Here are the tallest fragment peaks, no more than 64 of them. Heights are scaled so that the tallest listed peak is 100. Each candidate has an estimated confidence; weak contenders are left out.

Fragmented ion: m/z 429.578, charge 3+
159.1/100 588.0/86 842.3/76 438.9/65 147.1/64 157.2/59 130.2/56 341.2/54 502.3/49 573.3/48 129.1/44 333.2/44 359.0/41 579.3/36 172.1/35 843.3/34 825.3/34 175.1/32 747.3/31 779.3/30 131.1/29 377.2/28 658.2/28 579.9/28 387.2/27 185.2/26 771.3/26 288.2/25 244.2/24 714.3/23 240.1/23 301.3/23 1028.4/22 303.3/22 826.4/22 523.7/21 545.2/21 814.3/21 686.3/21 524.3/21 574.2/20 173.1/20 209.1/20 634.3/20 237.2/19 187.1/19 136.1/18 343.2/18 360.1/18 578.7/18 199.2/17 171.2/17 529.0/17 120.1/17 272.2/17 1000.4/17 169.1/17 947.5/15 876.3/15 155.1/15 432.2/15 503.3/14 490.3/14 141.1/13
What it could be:
1. EETLVIPSTGIK - leaning
2. DGAIEDIITVIK - doubtful
Observed mass: 1285.712 Da
Matched peaks (top candidate):
y1-H2O: 129.1
y1: 147.1
y3^2: 159.1
b6^2: 343.2
y11^2: 579.3
y8: 814.3
y10: 1028.4

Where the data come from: Organism(s): Homo sapiens. Recorded for this sample: treatment: Myc-Trap pull-down (bait ONECUT2-myc); extract: Myc-Trap immunoprecipitate, in-gel tryptic digest. The digesting enzyme was trypsin. The spectra were recorded on Orbitrap Fusion Lumos. Fragment m/z values are accurate only to about 0.5.